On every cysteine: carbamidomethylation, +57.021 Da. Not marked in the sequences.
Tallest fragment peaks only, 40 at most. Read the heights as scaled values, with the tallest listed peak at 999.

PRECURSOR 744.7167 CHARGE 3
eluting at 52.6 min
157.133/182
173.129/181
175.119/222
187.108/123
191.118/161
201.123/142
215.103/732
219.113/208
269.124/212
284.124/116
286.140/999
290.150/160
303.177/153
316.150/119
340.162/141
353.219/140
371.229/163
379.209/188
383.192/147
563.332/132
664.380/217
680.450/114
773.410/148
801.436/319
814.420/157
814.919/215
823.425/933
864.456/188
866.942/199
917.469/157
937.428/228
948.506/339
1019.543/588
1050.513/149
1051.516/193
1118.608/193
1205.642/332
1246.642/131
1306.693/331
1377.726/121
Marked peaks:
286.140,b3
823.425,y16^2
215.103,b2
1019.543,y9
948.506,y8
1205.642,y11
1306.693,y12
801.436,y7
175.119,y1
664.380,y6
814.919,y16-17^2
269.124,int. PGN
219.113,int. AF
866.942,y17^2
1118.608,y10
379.209,y3
191.118,int. AF-28
814.420,y16-18^2
917.469,y18^2
340.162,int. PGNA
563.332,y5
187.108,a2
1377.726,y13
Shortlist:
  VDAITSPGNATSVAFHTAIGFR, probability 99%
Modified residues: none | Formula: C99H154N28O31 | Mass error: -2.3 ppm | Backbone bonds with an ion: 16 of 21 | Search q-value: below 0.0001 | Source protein: N-acetyltransferase domain-containing protein (FRAAL3741, Q0RJC8) | Protein positions: 112-133 | Measured neutral mass: 2231.128 Da | Order not shown by the fragments: V1-D2, P7-N9, A18-I19, G20-F21

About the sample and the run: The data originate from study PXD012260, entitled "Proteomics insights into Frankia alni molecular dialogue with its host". Organism: Frankia alni ACN14a. The sample: strain: ACN14a. Cleavage enzyme: trypsin. Source instrument: Q Exactive.